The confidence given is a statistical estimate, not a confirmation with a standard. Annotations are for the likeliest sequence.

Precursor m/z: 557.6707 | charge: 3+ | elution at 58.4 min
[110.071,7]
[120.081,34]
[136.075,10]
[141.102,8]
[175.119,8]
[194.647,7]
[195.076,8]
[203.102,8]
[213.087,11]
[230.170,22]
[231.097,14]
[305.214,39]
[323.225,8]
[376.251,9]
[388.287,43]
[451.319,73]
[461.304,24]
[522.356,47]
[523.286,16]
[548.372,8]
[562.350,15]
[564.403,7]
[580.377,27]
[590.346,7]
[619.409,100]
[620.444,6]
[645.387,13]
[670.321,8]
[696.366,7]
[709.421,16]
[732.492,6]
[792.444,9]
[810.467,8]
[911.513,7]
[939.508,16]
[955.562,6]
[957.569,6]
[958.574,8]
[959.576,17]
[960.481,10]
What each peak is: 451.319 = y1+ +K[+304.2071], 522.356 = y2+ +A, 619.409 = y3+ +P, 732.492 = y4+ +L, 580.377 = b2+ +FK[+304.2071], 709.421 = b3+ +E, 810.467 = b4+ +T, 939.508 = b5+ +E, 911.513 = a5+, 203.102 = internal-ET-CO, 213.087 = internal-ET-H2O, 231.097 = internal-ET, 562.350 = internal-K[+304.2071]E, 792.444 = internal-K[+304.2071]ETE, 120.081 = Imm-F, 305.214 = intact tag
Candidate: FK[+304.2071]ETELPAK[+304.2071], probability 0.99
Theoretical neutral mass: 1669.9900 Da | Precursor mass error: +0.2 ppm | Matched intensity: 61% | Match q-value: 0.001 | Protein's organism: Mus musculus | Order taken from the database: F1-K2

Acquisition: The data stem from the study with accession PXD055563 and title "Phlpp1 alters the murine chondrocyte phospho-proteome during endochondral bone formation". Sampled organism(s): Mus musculus. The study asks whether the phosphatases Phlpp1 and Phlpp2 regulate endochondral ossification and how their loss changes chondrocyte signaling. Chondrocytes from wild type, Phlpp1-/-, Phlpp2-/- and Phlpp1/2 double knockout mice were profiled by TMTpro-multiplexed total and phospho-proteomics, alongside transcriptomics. Protein cleavage by trypsin. Instrument for these spectra: Orbitrap Fusion Lumos.